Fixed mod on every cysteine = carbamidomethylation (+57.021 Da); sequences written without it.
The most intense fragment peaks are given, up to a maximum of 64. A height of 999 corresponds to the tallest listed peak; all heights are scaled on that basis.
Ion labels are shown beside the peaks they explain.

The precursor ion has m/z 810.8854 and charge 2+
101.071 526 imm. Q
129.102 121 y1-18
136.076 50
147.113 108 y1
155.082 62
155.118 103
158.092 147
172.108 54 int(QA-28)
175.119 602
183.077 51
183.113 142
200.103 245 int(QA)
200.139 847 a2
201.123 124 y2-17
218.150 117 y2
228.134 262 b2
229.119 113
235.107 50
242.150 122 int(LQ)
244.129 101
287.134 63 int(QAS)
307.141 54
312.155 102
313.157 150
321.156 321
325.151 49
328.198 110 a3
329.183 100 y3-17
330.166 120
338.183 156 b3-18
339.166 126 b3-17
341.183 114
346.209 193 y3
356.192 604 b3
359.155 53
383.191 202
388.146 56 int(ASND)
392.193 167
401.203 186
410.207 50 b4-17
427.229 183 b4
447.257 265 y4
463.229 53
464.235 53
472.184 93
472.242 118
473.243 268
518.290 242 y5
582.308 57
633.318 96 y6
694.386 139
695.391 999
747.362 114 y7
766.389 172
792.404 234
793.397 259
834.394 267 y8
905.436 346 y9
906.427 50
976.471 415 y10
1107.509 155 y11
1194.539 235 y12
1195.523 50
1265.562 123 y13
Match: NLQASMAASNDATQAK [firm]
Chemical formula: C64H109N21O26S
Mass error: -0.7 ppm
Explained intensity: 54%
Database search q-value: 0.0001
Protein's organism: Neurospora crassa
Measured neutral mass: 1619.756 Da

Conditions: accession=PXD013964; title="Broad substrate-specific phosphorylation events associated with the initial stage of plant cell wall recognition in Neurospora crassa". The sample analysed here came from Neurospora crassa. Conditions of this sample: strain: FGSC 2489; genotype: wild type; medium: Vogel's salts, pre-grown on 2% sucrose; treatment: glucomannodextrins; dose: 2 mM; time: 2 minute. Proteins were proteolysed with trypsin. Which instrument? Q Exactive.